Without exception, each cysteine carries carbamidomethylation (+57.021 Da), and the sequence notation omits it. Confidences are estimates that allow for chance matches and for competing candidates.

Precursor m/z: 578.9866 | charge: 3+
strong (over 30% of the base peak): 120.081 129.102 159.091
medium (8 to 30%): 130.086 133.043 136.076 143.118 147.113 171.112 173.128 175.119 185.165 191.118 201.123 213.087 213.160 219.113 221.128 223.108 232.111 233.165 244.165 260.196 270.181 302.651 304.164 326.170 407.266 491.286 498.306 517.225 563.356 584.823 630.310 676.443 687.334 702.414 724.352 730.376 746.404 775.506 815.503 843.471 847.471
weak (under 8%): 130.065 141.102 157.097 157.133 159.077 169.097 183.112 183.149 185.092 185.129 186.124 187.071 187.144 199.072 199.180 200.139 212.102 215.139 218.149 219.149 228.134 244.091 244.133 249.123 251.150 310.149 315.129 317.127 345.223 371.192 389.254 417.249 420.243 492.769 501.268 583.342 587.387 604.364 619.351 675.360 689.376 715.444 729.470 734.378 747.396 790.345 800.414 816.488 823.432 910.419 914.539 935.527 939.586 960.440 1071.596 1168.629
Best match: AVKDSEGLCVIGVFLK
Match confidence: high, 99%
Mods: only the fixed ones
Monoisotopic mass: 1733.9386 Da
Precursor error: -0.4 ppm
Matched intensity: 40%
Cleavages seen: 11 of 15
Stretches of unproven order: A1-V2, K3-S5, G12-V13
What each peak is: 120.081 (imm F), 129.102 (y1-H2O), 130.086 (y1-NH3), 133.043 (imm C(cam)), 141.102 (b3-H2O++), 143.118 (a2), 147.113 (y1), 171.112 (b2), 260.196 (y2), 270.181 (VIG internal), 304.164 (GVF internal), 389.254 (y3-H2O), 407.266 (y3), 417.249 (IGVF internal), 501.268 (b5), 563.356 (y5), 630.310 (b6), 676.443 (y6), 687.334 (b7), 775.506 (y7), 800.414 (b8), 935.527 (y8), 960.440 (b9)

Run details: This sample is of Echinococcus multilocularis origin. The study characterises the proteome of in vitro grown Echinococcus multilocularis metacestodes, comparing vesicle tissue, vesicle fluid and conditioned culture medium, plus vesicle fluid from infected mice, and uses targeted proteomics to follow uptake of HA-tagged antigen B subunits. The proteins were cleaved with trypsin. Acquired with HCD fragmentation.